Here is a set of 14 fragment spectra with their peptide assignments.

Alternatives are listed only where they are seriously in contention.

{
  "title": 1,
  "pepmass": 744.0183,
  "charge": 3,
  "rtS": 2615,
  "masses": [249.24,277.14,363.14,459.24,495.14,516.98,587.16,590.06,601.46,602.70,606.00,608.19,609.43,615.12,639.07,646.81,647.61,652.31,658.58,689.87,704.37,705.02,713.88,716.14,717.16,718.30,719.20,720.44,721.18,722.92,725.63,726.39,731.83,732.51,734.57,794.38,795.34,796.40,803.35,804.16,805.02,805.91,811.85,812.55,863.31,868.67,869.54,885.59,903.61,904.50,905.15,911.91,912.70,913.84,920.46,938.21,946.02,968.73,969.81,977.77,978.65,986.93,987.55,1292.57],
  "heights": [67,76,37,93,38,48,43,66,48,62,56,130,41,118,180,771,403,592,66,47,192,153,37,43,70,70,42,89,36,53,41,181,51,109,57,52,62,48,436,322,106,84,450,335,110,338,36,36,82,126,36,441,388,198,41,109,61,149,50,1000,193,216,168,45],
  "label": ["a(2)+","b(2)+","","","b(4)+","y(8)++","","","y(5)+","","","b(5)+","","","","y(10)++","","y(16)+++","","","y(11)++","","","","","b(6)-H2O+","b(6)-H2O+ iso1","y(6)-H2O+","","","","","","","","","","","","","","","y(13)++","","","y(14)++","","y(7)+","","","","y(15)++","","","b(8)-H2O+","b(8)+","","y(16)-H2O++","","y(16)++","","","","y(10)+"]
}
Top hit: YLMSLQSDPYM(ox)FHQANLR
P(correct): 0.99
Modified residues: oxidation on M11
Mass error: -0.7 ppm

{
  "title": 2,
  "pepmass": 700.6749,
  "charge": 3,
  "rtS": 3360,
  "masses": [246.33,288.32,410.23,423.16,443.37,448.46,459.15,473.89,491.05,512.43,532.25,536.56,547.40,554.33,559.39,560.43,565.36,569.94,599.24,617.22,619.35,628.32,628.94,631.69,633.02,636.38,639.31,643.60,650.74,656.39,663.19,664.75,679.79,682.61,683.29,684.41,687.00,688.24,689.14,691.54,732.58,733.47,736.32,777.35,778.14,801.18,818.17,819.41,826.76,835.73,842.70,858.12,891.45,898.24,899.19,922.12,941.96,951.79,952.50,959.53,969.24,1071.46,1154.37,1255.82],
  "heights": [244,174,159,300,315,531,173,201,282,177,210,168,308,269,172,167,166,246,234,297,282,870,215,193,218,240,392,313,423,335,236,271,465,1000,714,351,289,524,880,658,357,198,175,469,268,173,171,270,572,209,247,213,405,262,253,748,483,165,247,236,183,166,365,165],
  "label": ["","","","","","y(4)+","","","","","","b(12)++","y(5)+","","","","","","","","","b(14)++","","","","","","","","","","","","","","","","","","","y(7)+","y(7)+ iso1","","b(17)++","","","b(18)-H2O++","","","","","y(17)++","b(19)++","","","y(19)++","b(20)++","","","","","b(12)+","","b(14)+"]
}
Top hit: DAAGADDPATADAIINAVETAK
P(correct): 0.90
Modified residues: none
Mass error: +0.5 ppm

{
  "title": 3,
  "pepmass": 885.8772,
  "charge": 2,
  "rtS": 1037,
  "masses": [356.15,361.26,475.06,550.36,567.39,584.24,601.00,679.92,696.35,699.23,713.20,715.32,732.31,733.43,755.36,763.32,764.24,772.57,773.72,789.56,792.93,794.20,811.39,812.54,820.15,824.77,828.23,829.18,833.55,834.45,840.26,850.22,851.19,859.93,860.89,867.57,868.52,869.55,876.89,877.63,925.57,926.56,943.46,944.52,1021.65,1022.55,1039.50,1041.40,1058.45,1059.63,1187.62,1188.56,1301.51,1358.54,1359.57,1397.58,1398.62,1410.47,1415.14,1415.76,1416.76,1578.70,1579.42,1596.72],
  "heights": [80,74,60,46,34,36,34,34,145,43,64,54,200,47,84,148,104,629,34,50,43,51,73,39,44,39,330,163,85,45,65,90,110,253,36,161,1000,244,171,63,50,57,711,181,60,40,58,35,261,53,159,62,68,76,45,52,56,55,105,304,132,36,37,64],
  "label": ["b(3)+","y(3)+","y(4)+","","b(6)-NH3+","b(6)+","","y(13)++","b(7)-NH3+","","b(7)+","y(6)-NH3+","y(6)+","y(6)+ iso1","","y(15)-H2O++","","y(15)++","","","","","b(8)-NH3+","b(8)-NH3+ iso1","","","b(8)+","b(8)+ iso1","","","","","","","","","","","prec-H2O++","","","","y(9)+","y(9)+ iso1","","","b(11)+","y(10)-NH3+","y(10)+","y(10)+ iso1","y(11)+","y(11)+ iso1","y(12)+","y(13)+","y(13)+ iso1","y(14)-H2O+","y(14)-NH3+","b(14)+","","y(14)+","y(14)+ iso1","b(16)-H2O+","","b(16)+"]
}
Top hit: NLQGGNEDGPGPC(cam)NGER
P(correct): 0.99
Modified residues: carbamidomethylation on C13
Mass error: +0.6 ppm

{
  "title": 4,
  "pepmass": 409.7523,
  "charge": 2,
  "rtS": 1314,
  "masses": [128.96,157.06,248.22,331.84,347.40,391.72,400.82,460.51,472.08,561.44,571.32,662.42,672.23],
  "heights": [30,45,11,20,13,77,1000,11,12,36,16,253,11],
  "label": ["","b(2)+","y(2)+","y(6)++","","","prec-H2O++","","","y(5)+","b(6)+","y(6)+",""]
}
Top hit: GVTTLVTK
P(correct): 0.99
Modified residues: none
Mass error: -1.1 ppm

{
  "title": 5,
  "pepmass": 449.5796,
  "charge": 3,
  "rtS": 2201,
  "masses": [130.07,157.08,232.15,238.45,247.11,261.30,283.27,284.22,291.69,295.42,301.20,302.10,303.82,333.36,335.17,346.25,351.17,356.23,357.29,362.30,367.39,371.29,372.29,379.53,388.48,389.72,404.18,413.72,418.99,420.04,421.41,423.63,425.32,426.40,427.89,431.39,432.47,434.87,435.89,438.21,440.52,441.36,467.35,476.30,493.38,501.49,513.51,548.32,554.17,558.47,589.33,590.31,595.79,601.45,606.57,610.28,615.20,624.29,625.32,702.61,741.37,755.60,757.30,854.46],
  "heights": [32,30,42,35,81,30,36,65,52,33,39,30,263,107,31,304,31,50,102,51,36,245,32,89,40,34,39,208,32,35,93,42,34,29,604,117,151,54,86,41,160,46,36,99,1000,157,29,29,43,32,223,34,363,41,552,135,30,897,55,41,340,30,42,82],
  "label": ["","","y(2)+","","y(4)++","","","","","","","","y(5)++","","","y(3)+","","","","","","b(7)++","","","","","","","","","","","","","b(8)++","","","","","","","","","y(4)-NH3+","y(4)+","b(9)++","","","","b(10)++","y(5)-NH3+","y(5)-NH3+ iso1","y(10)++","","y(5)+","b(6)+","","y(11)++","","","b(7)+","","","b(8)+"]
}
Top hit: VGDKPIMLFNGR
P(correct): 0.99
Modified residues: none
Mass error: -0.5 ppm

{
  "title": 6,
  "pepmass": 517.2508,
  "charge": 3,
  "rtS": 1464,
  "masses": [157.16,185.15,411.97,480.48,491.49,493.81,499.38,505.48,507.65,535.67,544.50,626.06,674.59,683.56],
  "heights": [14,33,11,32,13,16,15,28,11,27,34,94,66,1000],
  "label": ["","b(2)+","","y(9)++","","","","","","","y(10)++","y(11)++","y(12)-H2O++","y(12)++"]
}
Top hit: ALDYQHPAYTTGGR
P(correct): 0.90
Modified residues: none
Mass error: -1.0 ppm
Source protein: Ecp2 effector protein-like domain-containing protein (HYQ45_004070, A0A8I2ZTS7)
Location: 57-70

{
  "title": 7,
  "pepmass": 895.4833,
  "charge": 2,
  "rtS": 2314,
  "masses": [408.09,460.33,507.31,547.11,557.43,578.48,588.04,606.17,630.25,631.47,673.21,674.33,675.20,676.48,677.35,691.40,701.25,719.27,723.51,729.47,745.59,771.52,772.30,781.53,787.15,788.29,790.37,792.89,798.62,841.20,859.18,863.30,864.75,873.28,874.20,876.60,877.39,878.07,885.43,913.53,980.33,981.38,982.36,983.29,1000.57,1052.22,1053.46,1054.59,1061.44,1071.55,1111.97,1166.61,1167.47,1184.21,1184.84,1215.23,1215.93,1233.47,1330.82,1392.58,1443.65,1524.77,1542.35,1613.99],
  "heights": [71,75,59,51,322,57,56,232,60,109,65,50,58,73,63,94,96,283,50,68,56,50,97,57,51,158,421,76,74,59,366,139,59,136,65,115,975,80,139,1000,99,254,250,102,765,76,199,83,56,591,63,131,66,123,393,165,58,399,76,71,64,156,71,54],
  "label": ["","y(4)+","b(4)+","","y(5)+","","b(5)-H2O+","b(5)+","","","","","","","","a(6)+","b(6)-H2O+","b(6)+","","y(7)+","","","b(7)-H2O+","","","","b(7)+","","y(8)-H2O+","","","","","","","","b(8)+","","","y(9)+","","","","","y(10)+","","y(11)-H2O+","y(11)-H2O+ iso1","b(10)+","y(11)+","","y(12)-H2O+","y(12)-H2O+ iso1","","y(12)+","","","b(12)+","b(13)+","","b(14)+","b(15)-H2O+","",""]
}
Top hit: VYEDVIASPSTAPIVTK
P(correct): 0.99
Modified residues: none
Mass error: +0.6 ppm

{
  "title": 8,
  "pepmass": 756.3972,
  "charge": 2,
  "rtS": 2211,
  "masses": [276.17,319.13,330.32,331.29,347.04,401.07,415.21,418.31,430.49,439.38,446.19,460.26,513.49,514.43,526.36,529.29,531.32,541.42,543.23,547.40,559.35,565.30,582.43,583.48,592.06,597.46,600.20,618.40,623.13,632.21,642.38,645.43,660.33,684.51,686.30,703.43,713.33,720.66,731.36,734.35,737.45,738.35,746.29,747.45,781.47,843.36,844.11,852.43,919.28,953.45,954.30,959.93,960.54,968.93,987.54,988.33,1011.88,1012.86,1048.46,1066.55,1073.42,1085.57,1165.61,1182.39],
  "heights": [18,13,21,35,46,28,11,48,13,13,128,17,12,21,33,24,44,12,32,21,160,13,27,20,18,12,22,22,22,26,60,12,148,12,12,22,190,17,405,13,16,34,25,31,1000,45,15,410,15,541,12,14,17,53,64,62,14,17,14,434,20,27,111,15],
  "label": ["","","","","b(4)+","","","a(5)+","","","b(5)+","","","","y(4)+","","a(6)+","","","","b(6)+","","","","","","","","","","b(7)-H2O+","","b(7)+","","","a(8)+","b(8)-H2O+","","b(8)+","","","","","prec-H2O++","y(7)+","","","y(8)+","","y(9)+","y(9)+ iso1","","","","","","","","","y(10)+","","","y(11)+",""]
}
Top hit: AFGAVITAPSASYTR
P(correct): 0.99
Modified residues: none
Mass error: +1.2 ppm

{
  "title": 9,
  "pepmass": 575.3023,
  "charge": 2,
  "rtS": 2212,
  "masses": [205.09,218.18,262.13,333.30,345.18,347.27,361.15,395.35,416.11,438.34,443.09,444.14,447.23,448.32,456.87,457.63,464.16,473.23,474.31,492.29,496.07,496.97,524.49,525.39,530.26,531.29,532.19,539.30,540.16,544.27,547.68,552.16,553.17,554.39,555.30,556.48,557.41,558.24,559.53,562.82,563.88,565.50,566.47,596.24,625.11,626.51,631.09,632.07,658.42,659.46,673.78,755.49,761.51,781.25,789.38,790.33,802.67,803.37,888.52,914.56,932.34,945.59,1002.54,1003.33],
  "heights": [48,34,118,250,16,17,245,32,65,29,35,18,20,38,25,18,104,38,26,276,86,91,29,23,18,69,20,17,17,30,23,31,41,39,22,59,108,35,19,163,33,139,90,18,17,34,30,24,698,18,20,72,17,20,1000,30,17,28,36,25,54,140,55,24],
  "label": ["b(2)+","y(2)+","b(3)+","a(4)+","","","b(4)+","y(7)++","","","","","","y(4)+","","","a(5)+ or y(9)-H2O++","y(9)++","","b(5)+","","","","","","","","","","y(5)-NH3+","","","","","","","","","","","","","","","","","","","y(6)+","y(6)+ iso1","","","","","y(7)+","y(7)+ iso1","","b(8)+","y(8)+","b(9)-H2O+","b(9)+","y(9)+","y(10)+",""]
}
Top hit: FGGVMPLTEAK
P(correct): 0.99
Modified residues: none
Mass error: +0.1 ppm

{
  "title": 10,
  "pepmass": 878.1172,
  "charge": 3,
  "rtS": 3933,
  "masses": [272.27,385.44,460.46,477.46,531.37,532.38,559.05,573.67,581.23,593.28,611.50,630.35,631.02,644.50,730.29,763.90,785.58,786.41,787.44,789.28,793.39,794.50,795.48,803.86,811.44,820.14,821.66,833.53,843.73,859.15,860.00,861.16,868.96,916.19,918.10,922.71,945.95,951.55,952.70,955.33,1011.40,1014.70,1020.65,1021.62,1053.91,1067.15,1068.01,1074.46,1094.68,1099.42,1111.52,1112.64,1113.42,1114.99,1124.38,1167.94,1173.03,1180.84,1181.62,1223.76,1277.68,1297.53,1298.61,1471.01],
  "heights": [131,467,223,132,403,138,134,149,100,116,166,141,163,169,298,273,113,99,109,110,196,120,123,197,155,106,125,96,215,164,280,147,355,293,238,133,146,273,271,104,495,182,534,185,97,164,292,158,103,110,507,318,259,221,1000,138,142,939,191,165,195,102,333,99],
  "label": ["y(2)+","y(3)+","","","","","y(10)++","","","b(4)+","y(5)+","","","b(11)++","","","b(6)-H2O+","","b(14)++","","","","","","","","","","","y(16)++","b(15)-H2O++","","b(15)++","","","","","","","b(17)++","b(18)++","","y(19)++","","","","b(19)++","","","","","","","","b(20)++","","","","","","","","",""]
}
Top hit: NEYWPLISNVADNGYDGLLIIPR
P(correct): 0.90
Modified residues: none
Mass error: -1.3 ppm

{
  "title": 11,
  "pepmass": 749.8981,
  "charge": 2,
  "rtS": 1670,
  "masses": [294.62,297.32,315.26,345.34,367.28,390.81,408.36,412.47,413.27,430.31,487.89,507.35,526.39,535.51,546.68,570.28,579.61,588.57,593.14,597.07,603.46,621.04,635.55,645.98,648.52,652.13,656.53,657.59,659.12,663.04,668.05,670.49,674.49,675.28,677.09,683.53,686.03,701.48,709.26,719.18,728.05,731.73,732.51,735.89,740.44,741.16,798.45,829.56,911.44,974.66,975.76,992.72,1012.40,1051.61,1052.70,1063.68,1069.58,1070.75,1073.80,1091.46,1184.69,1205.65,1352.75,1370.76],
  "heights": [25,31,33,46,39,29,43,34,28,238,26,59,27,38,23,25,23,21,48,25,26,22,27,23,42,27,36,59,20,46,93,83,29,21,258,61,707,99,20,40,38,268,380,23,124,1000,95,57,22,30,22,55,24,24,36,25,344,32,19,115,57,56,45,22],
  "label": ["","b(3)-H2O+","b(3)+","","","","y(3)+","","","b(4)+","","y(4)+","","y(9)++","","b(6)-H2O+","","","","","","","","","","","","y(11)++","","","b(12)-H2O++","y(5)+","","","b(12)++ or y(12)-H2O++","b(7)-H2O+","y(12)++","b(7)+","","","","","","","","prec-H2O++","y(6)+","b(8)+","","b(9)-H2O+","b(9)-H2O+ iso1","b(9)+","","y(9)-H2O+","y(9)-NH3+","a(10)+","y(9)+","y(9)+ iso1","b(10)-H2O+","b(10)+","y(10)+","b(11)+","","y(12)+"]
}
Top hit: KGEDGTIKYVNFK
P(correct): 0.99
Modified residues: none
Mass error: -0.7 ppm

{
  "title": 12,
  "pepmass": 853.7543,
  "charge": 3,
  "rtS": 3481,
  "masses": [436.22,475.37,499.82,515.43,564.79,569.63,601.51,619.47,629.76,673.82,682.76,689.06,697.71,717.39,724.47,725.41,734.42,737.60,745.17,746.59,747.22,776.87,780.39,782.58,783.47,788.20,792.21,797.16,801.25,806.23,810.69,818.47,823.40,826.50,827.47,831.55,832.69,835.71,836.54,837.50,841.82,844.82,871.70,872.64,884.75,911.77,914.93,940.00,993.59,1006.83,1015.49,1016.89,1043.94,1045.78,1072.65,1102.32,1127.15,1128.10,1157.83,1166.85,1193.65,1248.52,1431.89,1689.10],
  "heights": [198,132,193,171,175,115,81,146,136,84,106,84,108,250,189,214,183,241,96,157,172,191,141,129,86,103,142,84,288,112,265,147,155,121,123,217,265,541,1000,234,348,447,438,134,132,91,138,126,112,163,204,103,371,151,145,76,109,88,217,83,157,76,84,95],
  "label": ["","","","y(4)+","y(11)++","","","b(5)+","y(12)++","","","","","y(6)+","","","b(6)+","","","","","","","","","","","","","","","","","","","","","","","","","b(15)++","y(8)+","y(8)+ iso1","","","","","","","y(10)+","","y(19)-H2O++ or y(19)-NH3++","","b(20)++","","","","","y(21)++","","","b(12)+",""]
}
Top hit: NIDLYDFVNHAELGSPGSDVQLR
P(correct): 0.99
Modified residues: none
Mass error: +0.4 ppm

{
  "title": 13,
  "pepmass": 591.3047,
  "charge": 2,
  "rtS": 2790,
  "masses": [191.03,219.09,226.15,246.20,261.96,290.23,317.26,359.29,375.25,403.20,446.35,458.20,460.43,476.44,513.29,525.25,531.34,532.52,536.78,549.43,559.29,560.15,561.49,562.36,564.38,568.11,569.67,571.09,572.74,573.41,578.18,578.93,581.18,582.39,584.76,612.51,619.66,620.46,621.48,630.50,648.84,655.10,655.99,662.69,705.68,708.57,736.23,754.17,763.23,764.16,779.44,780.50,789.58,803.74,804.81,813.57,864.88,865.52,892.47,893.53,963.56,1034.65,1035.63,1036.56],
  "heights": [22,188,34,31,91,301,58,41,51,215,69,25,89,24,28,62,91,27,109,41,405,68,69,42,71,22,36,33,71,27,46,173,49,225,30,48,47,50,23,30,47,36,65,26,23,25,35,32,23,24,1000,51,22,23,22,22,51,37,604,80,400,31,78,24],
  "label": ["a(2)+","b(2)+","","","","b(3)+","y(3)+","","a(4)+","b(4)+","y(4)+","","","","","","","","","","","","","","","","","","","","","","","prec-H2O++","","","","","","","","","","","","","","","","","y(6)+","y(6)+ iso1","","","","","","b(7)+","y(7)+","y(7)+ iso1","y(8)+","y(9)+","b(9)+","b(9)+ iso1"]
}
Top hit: M(ox)AAIWFEGIK
P(correct): 0.99
Modified residues: oxidation on M1
Mass error: -0.2 ppm

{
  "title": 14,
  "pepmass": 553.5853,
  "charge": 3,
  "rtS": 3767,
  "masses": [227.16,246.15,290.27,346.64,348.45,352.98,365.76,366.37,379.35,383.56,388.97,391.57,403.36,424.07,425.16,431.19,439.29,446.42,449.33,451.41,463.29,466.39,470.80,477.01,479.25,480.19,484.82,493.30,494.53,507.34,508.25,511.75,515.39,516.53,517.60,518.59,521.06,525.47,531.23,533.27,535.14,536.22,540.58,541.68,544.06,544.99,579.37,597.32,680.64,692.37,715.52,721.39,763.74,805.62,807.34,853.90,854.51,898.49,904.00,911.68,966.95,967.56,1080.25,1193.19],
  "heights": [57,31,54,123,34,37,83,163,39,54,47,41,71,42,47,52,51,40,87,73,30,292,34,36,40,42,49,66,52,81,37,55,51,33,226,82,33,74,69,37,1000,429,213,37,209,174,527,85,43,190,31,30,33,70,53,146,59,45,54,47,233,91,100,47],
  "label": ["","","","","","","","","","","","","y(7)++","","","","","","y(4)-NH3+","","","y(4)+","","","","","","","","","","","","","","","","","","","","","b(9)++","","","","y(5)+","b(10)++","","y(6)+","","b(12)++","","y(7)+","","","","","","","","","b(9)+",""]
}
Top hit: DDDDDDYLILFTAK
P(correct): 0.90
Modified residues: none
Mass error: -1.1 ppm

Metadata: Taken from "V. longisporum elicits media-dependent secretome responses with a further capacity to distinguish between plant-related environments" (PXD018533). The analysed material came from Verticillium longisporum. Experimental condition: strain: Vl43; material: culture supernatant (exoproteome); medium: simulated xylem medium; time: 4 days in test medium after 4 days pre-culture. Protease: trypsin. Acquisition: CID on LTQ Orbitrap Velos. Fragment masses are of low resolution, good to about 0.5 m/z.